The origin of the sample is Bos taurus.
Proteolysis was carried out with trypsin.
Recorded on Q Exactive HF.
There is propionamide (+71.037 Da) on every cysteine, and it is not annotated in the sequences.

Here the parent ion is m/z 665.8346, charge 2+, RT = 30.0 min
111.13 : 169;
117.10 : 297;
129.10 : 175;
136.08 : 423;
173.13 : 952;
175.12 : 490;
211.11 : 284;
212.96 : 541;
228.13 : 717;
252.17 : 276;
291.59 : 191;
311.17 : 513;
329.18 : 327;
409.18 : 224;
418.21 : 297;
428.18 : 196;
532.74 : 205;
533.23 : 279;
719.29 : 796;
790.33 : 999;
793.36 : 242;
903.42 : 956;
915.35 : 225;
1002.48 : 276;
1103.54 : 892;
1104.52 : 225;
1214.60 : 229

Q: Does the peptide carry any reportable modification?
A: No, none to report.

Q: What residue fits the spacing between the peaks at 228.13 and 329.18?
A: Gap of 101.05 observed, consistent with residue mass 101.05 for threonine (T).

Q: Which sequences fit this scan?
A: VQTVLAGEDQDR
Certainty: 0.99

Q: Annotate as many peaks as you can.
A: 175.12 is y1, 418.21 is y3, 533.23 is y4, 719.29 is y6, 790.33 is y7, 903.42 is y8, 1002.48 is y9, 1103.54 is y10, 228.13 is b2, 329.18 is b3, 211.11 is b2-NH3, 311.17 is b3-H2O

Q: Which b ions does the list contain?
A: b2 and b3.